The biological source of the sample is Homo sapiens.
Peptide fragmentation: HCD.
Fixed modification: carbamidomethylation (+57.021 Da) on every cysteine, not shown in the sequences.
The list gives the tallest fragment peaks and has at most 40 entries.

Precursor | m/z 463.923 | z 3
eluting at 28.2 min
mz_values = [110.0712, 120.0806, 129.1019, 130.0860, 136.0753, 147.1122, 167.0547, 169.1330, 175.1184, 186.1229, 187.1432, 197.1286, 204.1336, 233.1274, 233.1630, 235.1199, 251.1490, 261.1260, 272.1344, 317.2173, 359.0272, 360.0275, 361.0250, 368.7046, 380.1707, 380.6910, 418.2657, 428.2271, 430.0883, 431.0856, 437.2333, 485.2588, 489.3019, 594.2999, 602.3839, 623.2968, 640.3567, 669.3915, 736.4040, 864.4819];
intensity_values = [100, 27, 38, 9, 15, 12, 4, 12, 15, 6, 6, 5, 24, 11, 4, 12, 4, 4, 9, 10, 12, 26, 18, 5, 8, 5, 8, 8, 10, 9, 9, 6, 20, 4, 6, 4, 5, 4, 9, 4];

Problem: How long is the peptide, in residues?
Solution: Residues: 12.

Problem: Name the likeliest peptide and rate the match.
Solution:
- HPYKDFIATLGK - confident

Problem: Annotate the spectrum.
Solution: 147.1122 y1 | 204.1336 y2 | 317.2173 y3 | 418.2657 y4 | 489.3019 y5 | 602.3839 y6 | 864.4819 y8 | 235.1199 b2 | 129.1019 y1-H2O | 130.0860 y1-NH3 | 186.1229 y2-H2O | 380.1707 b3-H2O | 623.2968 b5-H2O | 110.0712 imm(H) | 120.0806 imm(F) | 136.0753 imm(Y)